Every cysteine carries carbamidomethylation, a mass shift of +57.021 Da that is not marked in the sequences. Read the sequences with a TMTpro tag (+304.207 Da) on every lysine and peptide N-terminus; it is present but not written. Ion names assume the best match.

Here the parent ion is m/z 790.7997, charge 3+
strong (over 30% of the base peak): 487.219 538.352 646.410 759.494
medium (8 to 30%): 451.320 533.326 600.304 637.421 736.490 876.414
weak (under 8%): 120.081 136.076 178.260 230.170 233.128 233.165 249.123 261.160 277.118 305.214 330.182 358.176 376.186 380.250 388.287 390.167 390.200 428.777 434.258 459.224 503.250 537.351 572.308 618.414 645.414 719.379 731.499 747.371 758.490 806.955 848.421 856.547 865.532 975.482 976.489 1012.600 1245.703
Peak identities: {"451.320": "y_1 +K", "538.352": "y_2 +S", "637.421": "y_3 +V", "736.490": "y_4 +V", "865.532": "y_5 +E", "1012.600": "y_6 +F", "434.258": "b_1 +E", "533.326": "b_2 +V", "646.410": "b_3 +L", "759.494": "b_4 +I", "856.547": "b_5 +P", "1245.703": "b_8 +PYE", "618.414": "a_3", "731.499": "a_4", "233.165": "internal LF-CO", "249.123": "internal FE-CO", "261.160": "internal LF", "277.118": "internal FE", "358.176": "internal PPY", "376.186": "internal FEV", "390.167": "internal PYE", "390.200": "internal ELF", "487.219": "internal PPYE", "503.250": "internal PYEL", "600.304": "internal PPYEL", "747.371": "internal PPYELF", "120.081": "imm(F)", "136.076": "imm(Y)", "305.214": "intact tag"}
Rank 1: EVLIPPYELFEVVSK [very high]
PTMs: only the fixed ones; Calculated monoisotopic mass: 2369.3743 Da; Mass error: +1.2 ppm; Bond coverage: 12 of 14; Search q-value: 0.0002

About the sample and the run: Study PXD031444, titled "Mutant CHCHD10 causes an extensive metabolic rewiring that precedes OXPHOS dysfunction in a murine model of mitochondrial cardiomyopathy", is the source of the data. Sample: Mus musculus. Experimental condition: material: heart. Cleavage enzyme: trypsin. Spectra from Orbitrap Fusion Lumos, fragmentation method HCD.